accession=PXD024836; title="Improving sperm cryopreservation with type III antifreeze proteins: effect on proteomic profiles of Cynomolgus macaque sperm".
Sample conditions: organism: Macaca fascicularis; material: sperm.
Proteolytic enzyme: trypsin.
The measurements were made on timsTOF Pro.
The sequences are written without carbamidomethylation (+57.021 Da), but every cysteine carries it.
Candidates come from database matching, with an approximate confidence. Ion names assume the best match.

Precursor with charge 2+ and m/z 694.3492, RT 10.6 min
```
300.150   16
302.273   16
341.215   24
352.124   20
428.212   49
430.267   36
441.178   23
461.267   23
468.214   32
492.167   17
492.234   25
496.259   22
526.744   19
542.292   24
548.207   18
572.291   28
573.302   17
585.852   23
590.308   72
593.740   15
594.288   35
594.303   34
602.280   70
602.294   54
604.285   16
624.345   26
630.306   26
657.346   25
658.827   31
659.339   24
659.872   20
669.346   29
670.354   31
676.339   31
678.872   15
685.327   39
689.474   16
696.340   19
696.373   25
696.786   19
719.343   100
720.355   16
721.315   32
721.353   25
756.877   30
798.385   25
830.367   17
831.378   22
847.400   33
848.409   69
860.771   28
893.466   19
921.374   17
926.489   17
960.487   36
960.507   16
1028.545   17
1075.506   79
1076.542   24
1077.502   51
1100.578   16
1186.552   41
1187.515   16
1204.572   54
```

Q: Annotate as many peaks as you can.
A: {"y4": 461.267, "y5 +E": 590.308, "y6 +E": 719.343, "y7 +Q": 847.400, "y8 +L": 960.507, "y9 +D": 1075.506, "y10^2 +Q": 602.294, "y11^2 +L": 658.827, "b4": 428.212, "b6 +LQ": 669.346, "b7 +E": 798.385, "y5-H2O": 572.291, "y7-NH3": 830.367, "y10-NH3": 1186.552}

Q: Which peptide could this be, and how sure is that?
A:
1) ALQDLQEEADKK [99%]

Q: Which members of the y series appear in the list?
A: y4, y5, y6, y7, y8, y9, y10 and y11.

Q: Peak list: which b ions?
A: b4, b6 and b7.

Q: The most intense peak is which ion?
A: You are looking at y6 at m/z 719.343, which corresponds to the last 6 residues (EEADKK), charge 1+.

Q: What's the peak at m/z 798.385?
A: The ion b7 gives the peak at m/z 798.385; it corresponds to the first 7 residues (ALQDLQE), charge 1+.